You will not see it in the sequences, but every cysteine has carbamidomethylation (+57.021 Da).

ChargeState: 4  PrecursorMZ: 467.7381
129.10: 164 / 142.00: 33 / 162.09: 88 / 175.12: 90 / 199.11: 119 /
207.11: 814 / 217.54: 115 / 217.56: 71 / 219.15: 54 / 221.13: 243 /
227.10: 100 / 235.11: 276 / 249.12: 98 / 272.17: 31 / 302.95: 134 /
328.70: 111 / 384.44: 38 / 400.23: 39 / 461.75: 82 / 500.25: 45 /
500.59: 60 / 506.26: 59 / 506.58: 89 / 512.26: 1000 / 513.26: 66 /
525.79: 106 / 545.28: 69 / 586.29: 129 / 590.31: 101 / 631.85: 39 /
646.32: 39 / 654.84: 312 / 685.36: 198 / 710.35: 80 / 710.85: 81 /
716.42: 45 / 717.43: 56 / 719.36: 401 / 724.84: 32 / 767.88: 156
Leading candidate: SFVPEEEKHEERVPR (prob. 99%)
PTMs: none; Formula: C81H126N24O27; Theoretical neutral mass: 1866.9224 Da; Precursor mass error: +0.5 ppm; Intensity explained: 68%; Residues the ladder does not order: S1-F2, H9-E10, E11-V13
Peak identities:
129.10: 164 ? / 142.00: 33 ? / 162.09: 88 ? / 175.12: 90 y1 / 199.11: 119 internal-PE-28 /
207.11: 814 a2 / 217.54: 115 ? / 217.56: 71 ? / 219.15: 54 ? / 221.13: 243 ? /
227.10: 100 internal-PE / 235.11: 276 b2 / 249.12: 98 ? / 272.17: 31 y2 / 302.95: 134 ? /
328.70: 111 y5^2 / 384.44: 38 y12^4 / 400.23: 39 ? / 461.75: 82 y7^2 / 500.25: 45 ? /
500.59: 60 ? / 506.26: 59 ? / 506.58: 89 ? / 512.26: 1000 y12^3 / 513.26: 66 ? /
525.79: 106 y8^2 / 545.28: 69 y13^3 / 586.29: 129 ? / 590.31: 101 y9^2 / 631.85: 39 ? /
646.32: 39 y10-17^2 / 654.84: 312 y10^2 / 685.36: 198 ? / 710.35: 80 y11-18^2 / 710.85: 81 y11-17^2 /
716.42: 45 ? / 717.43: 56 ? / 719.36: 401 y11^2 / 724.84: 32 ? / 767.88: 156 y12^2

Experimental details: The sample comes from Homo sapiens. Recorded for this sample: strain: HEK293; material: cells; extract: FLAG immunoprecipitation. The digest was prepared with trypsin. Instrument: Q Exactive HF, HCD.